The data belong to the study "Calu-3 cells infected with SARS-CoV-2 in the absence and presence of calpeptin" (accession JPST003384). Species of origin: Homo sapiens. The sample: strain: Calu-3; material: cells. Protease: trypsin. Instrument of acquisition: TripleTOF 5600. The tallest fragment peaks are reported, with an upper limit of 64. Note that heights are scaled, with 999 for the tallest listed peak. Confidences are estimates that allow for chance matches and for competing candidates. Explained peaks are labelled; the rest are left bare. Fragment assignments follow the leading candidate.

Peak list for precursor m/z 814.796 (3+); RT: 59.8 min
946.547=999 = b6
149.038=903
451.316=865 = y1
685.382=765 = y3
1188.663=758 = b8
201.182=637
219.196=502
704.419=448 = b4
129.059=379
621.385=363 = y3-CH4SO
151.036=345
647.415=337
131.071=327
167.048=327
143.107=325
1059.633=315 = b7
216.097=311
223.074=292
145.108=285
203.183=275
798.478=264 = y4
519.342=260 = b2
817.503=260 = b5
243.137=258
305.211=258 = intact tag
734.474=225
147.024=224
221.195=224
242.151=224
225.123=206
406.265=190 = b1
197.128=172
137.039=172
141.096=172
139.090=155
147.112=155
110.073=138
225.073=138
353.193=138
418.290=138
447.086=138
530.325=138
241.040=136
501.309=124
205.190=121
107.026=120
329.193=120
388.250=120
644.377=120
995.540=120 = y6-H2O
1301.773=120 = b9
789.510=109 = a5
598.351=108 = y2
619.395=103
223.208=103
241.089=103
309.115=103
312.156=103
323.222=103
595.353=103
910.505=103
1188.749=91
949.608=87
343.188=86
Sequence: [+304.2054]-TLQGLEIELQSQLSM[+15.9949]K[+304.2054]
Match confidence: 75%
Runners-up: [+304.2054]-TIQGLEIELQSQLSM[+15.9949]K[+304.2054], 20%
Observed mass: 2441.366 Da